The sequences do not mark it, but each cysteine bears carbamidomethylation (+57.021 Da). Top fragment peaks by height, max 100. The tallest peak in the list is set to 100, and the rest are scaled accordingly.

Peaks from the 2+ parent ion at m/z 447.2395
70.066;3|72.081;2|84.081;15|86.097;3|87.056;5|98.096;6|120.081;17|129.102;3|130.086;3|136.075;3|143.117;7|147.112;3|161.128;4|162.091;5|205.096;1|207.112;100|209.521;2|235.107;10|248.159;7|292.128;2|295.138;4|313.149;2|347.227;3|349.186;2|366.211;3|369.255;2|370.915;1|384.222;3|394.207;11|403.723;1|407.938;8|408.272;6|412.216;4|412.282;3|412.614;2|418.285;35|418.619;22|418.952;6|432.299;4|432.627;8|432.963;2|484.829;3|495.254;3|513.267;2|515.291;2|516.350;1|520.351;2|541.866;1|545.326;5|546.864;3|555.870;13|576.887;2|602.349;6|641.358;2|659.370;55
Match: SFGGPTVTK (99%)
PTMs: none
Elemental formula: C40H64N10O13
Monoisotopic mass: 892.4654 Da
Precursor error: -1.1 ppm
Explained intensity: 55%
Bonds covered: 7 of 8
Matched peaks:
147.11  y1
248.16  y2
347.23  y3
545.33  y5
602.35  y6
659.37  y7
403.72  y8^2
235.11  b2
292.13  b3
129.10  y1-H2O
130.09  y1-NH3
641.36  y7-H2O
207.11  a2
205.10  FG internal
313.15  GGPT internal
70.07  imm(P)
72.08  imm(V)
84.08  imm(K-NH3)
120.08  imm(F)

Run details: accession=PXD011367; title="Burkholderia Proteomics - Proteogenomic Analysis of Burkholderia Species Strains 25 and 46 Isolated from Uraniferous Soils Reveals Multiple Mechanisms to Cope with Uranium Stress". Source organism: Burkholderia sp. H5.7(2011). The sample: strain: SRS-46; genome: SAMN08567954; material: cells; treatment: uranyl nitrate; dose: 1000 µM uranium; time: 1 day; medium: 4 M medium with 0.04% yeast extract. The peptides result from digestion with trypsin. Data were collected on Q Exactive.